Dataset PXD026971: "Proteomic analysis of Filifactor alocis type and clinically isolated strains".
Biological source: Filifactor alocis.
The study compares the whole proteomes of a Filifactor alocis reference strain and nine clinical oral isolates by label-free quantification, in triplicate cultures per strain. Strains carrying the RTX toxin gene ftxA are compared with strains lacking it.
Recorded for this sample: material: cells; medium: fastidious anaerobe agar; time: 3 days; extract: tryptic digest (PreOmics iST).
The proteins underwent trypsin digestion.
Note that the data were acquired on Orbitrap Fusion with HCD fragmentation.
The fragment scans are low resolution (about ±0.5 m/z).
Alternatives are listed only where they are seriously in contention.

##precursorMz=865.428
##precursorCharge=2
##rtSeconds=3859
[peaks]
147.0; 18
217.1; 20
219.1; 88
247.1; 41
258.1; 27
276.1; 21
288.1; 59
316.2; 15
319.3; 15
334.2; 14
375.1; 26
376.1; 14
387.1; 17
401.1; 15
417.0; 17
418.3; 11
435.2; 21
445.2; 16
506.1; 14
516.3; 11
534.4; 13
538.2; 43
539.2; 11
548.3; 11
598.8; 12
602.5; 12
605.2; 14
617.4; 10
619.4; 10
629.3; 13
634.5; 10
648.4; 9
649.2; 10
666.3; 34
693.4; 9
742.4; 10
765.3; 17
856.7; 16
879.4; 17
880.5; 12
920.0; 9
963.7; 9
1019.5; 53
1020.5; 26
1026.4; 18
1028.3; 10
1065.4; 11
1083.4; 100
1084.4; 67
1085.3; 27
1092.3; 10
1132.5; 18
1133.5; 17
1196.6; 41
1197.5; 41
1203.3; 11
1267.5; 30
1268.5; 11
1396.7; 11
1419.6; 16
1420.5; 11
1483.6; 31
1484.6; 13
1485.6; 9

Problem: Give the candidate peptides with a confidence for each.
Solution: {"FVSEALGM[Oxidation]NVQYVEK": "high, 99%"}

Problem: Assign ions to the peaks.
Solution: y1 = 147.0, y2 = 276.1, y3 = 375.1, y4 = 538.2, y5 = 666.3, y6 = 765.3, y7 = 879.4, y8 = 1026.4, y9 = 1083.4, y10 = 1196.6, y10++ = 598.8, y11 = 1267.5, y11++ = 634.5, y12 = 1396.7, y13 = 1483.6, y13++ = 742.4, b2 = 247.1, b3 = 334.2, y2-H2O = 258.1, y5-NH3 = 649.2, y9-H2O = 1065.4, b4-H2O = 445.2, b6-H2O = 629.3, a2 = 219.1, a4 = 435.2, a5 = 506.1, y4 isotope = 539.2, y7 isotope = 880.5, y9 isotope = 1084.4, y11 isotope = 1268.5, y13 isotope = 1484.6

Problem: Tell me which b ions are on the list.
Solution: b2 and b3.

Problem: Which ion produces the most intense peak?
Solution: The identity of the m/z 1083.4 peak is y9: the last 9 residues (GMNVQYVEK), charge 1+.

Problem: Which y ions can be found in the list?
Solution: y1, y2, y3, y4, y5, y6, y7, y8, y9, y10, y11, y12 and y13.